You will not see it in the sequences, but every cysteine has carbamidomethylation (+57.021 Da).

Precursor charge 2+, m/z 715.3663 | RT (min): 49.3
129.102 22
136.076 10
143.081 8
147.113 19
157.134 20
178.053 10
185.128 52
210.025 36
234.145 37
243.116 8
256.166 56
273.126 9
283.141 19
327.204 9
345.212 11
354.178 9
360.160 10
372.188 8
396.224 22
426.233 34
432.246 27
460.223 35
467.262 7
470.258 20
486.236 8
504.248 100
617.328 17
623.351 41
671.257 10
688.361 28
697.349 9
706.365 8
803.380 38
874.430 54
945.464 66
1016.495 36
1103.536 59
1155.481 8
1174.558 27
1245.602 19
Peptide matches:
* IAAASAAADAGQSPTK (0.99)
Monoisotopic mass: 1428.7209 Da | Precursor mass error: -2.0 ppm | Backbone bonds with an ion: 12 of 15 | Neutral mass: 1428.718 Da | Cleavage: one end was not made by the enzyme | Residues whose order the peaks leave open: I1-A2, G11-Q12, P14-T15
Peak labels: 129.10: y1-H2O, 143.08: internal AA, 147.11: y1, 157.13: a2, 185.13: b2, 256.17: b3, 327.20: b4, 345.21: y3, 396.22: b5-H2O, 432.25: y4, 467.26: b6-H2O, 617.33: y6, 688.36: y7, 706.37: p-H2O^2+, 803.38: y8, 874.43: y9, 945.46: y10, 1016.50: y11, 1103.54: y12, 1174.56: y13, 1245.60: y14

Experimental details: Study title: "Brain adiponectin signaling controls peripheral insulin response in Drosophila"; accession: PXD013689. Sample source (organism): Drosophila melanogaster. Experimental condition: material: whole larvae lysate; extract: anti-Myc immunoprecipitation. The digestion used trypsin. Source instrument: Q Exactive.